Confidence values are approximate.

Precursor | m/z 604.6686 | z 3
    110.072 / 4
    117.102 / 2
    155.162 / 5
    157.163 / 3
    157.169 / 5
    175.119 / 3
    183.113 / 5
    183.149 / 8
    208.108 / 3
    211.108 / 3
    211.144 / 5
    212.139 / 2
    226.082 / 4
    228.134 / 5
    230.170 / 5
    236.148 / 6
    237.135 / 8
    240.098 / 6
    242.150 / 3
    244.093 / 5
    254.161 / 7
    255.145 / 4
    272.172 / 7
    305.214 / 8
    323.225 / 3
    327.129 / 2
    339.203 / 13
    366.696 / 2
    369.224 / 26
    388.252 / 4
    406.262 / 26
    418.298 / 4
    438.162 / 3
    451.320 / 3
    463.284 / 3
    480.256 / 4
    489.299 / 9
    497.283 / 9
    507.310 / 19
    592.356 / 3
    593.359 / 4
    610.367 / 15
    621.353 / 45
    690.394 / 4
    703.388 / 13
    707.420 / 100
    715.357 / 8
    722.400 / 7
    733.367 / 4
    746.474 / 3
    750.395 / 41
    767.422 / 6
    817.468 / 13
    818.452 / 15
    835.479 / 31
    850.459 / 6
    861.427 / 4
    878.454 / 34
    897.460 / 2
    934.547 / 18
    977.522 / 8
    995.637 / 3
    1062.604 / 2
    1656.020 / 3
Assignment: [TMTpro]-TTNEQVQPLQPRP [99%]
Modified residues: a TMTpro tag on the N-terminus
Calculated monoisotopic mass: 1810.9862 Da
Precursor mass error: -1.2 ppm
Matched intensity: 79%
Bonds covered: 11 of 12
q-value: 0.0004
From protein: Uncharacterized protein C12orf73 homolog (CUNH12orf73, A0A9F2R884)
Precursor neutral mass: 1810.984 Da
Stretches of unproven order: R12-P13
Ions assigned:
internal PL-CO 183.149
internal PL 211.144
internal NE-H2O 226.082
internal QV 228.134
internal LQ 242.150
internal NE 244.093
y2-H2O 254.161
y2-NH3 255.145
y2 272.172
tag ion 305.214
internal QPL 339.203
y3 369.224
b1 406.262
y4-NH3 480.256
b2-H2O 489.299
y4 497.283
b2 507.310
internal PLQPR 592.356
a3 593.359
y5 610.367
b3 621.353
y6-NH3 690.394
y6 707.420
a4 722.400
b4-NH3 733.367
b4 750.395
y7-NH3 818.452
y7 835.479
a5 850.459
b5-NH3 861.427
b5 878.454
y8 934.547
b6 977.522
y9 1062.604

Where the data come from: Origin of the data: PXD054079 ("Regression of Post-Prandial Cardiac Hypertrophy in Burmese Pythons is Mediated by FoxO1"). In terms of species, the sample is from Python bivittatus. Recorded for this sample: material: heart ventricle tissue; mixed: pooled feeding timepoints (TMT multiplex). Proteins were proteolysed with trypsin. Instrument used: Q Exactive HF-X. Processing: isotope clusters collapsed and converted to charge 1; other peaks left as measured.